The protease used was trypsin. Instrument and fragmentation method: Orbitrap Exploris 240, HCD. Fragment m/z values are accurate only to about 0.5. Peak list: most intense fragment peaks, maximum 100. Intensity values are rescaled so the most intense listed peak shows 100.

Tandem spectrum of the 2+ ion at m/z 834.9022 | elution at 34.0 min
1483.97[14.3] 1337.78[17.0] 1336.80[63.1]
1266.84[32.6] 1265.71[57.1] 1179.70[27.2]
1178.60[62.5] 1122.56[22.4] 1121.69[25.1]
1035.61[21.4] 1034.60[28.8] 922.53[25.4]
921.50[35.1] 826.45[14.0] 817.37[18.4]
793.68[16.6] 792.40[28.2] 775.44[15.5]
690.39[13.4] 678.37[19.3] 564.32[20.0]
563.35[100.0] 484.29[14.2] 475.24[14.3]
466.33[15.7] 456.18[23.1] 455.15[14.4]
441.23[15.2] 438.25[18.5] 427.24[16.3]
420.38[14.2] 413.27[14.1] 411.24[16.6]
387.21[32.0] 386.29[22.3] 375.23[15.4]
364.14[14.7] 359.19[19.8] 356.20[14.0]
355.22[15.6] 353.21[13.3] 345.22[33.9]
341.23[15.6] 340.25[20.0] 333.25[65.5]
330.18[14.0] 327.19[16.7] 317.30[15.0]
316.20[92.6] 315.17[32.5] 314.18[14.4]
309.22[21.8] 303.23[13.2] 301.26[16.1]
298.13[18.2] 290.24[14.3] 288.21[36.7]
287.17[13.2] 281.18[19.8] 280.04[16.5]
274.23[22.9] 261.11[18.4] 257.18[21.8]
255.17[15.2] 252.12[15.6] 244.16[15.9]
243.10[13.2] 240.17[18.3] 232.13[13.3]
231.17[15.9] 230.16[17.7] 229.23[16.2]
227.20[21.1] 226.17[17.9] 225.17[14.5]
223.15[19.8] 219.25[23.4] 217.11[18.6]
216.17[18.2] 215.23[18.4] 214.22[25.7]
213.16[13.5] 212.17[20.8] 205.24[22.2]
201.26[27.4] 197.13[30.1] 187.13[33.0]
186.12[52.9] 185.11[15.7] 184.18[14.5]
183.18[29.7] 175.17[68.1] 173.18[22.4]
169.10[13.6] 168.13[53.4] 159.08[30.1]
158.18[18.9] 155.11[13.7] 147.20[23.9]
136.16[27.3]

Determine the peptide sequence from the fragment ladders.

Precursor record: m/z 834.9022 | charge 2+ | neutral mass 1667.790 Da.

y ladder, starting at 19.018 for water plus a proton, read from the C-terminus:
y1 175.17: +156.15 = R
y2 274.23: +99.06 = V
y3 345.22: +70.99 = A
y5 563.35: +218.13 = a gap that fits A + F, or A + M(+15.99), or C + D, or M + S (order open)
y6 678.37: +115.02 = D
y7 792.40: +114.03 = N
y8 921.50: +129.10 = E
y9 1034.60: +113.10 = L/I
y10 1121.69: +87.09 = S
y11 1178.60: +56.91 = G
y12 1265.71: +87.11 = S
y13 1336.80: +71.09 = A
From the final y ion to the full peptide (MH+): 332.00 = an unread stretch

b-ion ladder, read starting at the N-terminus, from a single proton (1.007):
b2 186.12: +185.11 = a gap that fits A + N, or G + K/Q (order open)
b3 333.25: +147.13 = F

Combined: {185.11}FASGSLEND{218.13}AVR. These steps give only the mass of each gap. L = Leu or Ile.

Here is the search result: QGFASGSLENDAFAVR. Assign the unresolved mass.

185.11 = QG (calculated 185.080)
218.13 = AF (calculated 218.106)
Total: 1667.790 Da calculated, 1667.790 Da from the precursor.

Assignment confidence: high, 99%
Fragment assignments:
175.17	y1
274.23	y2
345.22	y3
563.35	y5
678.37	y6
792.40	y7
921.50	y8
1034.60	y9
1121.69	y10
1178.60	y11
1265.71	y12
1336.80	y13
186.12	b2
333.25	b3
257.18	y2-NH3
775.44	y7-NH3
168.13	b2-H2O
315.17	b3-H2O
316.20	b3-NH3
386.29	b4-H2O
387.21	b4-NH3
158.18	a2 or y1-NH3
564.32	y5 isotope
922.53	y8 isotope
1035.61	y9 isotope
1122.56	y10 isotope
1179.70	y11 isotope
1266.84	y12 isotope
1337.78	y13 isotope